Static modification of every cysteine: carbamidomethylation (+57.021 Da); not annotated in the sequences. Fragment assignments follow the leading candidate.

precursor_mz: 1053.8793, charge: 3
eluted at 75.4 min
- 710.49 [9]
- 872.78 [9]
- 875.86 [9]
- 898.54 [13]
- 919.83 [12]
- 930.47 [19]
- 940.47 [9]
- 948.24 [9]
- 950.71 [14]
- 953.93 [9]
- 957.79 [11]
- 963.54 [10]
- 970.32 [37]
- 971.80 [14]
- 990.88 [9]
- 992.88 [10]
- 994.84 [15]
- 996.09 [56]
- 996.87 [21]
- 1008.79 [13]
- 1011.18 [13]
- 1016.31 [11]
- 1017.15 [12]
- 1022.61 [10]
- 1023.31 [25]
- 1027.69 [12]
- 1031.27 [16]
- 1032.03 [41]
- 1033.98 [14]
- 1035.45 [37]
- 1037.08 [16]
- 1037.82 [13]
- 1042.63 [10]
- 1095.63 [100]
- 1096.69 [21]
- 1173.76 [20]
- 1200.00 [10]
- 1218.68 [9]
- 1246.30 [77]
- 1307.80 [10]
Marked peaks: [(996.09, "y23 2+"), (1032.03, "y24 2+"), (1095.63, "y26 2+"), (1173.76, "y28 2+"), (940.47, "y33 3+"), (970.32, "b10"), (1027.69, "b11")]
Assignment: DLITNIGSGVGAAPAAGGAPAAAAAAPAAEAAKEEK
How sure: 60%
Also possible: none
Observed mass: 3158.616 Da

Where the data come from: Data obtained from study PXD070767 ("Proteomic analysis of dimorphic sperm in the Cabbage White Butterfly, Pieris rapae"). The origin of the sample is Pieris rapae rapae. Sample details: health: wild-caught adult male. Digestion of the proteins employed trypsin. Acquired on Orbitrap Fusion Lumos with CID. MS2 resolution: low (0.5 m/z tolerance).